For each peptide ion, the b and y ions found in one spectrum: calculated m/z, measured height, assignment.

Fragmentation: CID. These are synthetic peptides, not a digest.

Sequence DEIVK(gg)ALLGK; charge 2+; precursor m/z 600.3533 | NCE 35
204.134 (37) [y2]
245.077 (50) [b2]
317.218 (42) [y3]
358.161 (53) [b3]
372.242 (4) [y6 2+]
421.777 (19) [y7 2+]
430.302 (25) [y4]
457.229 (22) [b4]
478.319 (100) [y8 2+]
501.340 (56) [y5]
527.301 (2) [b9 2+]
542.840 (59) [y9 2+]
699.367 (20) [b5]
743.477 (86) [y6]
770.404 (10) [b6]
842.546 (90) [y7]
883.488 (33) [b7]
955.630 (24) [y8]
996.572 (71) [b8]
1053.594 (12) [b9]

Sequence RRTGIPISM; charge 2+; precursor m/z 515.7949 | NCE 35
150.058 (6) [y1]
236.143 (9) [b4 2+]
237.090 (56) [y2]
292.685 (9) [b5 2+]
313.210 (15) [b2]
341.211 (41) [b6 2+]
350.174 (6) [y3]
397.753 (100) [b7 2+]
441.269 (71) [b8 2+]
447.227 (94) [y4]
471.279 (9) [b4]
560.311 (6) [y5]
584.363 (41) [b5]
681.415 (3) [b6]
718.380 (6) [y7]
794.500 (9) [b7]
874.482 (9) [y8]
881.532 (3) [b8]

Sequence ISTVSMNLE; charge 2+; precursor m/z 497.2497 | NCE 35
148.060 (16) [y1]
261.145 (37) [y2]
375.187 (3) [y3]
401.239 (8) [b4]
488.271 (100) [b5]
593.260 (1) [y5]
619.312 (2) [b6]
733.355 (83) [b7]
846.439 (56) [b8]

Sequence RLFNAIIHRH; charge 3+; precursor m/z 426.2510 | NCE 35
135.600 (7) [b2 2+]
156.077 (43) [y1]
225.122 (12) [y3 2+]
266.156 (2) [b4 2+]
270.192 (3) [b2]
281.664 (20) [y4 2+]
301.674 (10) [b5 2+]
312.178 (20) [y2]
338.206 (12) [y5 2+]
358.216 (5) [b6 2+]
373.725 (7) [y6 2+]
414.758 (22) [b7 2+]
417.261 (52) [b3]
449.237 (56) [y3]
483.288 (6) [b8 2+]
504.280 (2) [y8 2+]
531.304 (20) [b4]
560.822 (27) [y9 2+]
562.321 (100) [y4]
602.341 (71) [b5]
675.405 (5) [y5]
715.425 (30) [b6]
828.509 (6) [b7]

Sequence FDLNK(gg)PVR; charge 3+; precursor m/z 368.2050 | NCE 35
175.119 (69) [y1]
186.124 (47) [y3 2+]
263.103 (42) [b2]
274.187 (23) [y2]
307.193 (58) [y4 2+]
371.240 (20) [y3]
376.187 (10) [b3]
415.214 (5) [b6 2+]
420.756 (100) [y6 2+]
464.748 (6) [b7 2+]
478.270 (43) [y7 2+]
490.230 (37) [b4]
613.378 (4) [y4]
727.421 (1) [y5]
732.367 (11) [b5]